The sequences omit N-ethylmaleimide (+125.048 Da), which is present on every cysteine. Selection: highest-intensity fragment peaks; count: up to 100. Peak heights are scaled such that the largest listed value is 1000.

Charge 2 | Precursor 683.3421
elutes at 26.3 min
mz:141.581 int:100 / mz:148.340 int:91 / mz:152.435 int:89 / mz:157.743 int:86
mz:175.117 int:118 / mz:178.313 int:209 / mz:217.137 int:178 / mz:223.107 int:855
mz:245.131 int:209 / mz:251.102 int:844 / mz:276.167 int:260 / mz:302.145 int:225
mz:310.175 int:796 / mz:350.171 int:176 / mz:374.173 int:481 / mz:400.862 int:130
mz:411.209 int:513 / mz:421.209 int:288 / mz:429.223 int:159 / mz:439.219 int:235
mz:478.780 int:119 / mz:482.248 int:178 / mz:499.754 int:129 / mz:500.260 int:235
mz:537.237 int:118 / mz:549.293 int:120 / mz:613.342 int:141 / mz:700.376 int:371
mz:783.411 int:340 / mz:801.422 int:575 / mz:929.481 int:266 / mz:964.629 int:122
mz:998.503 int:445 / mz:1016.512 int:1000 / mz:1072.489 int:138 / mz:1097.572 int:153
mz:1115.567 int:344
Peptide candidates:
  SYVSQTSIAH(+15.99)TR | 0.90
Mods: oxidation on H10
Elemental formula: C57H92N18O21
Monoisotopic mass: 1364.6684 Da
Explained intensity: 67%
Bonds covered: 10 of 11
Order not fixed by the main ion series: S1-Y2
Fragment matches:
y(9): 1016.512
a(2): 223.107
b(2): 251.102
y(7): 801.422
y(3)-H2O: 411.209
y(9)-H2O: 998.503
y(6): 700.376
y(10): 1115.567
y(7)-H2O: 783.411
y(8): 929.481
y(2): 276.167
y(4): 500.260
y(4)-H2O: 482.248
b(3): 350.171
y(3): 429.223
y(10)-H2O: 1097.572
y(5): 613.342
y(9)-H2O^2: 499.754
y(10)-H2O^2: 549.293
y(1): 175.117

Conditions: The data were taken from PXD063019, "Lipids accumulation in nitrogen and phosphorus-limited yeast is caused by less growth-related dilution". The study's record names Yarrowia lipolytica and Rhodotorula toruloides. Sample conditions: strain: IFO0880; material: cells; method: label-free data-dependent acquisition, Orbitrap Fusion Lumos. Protease for the digest: trypsin. Ion dissociation was performed by HCD.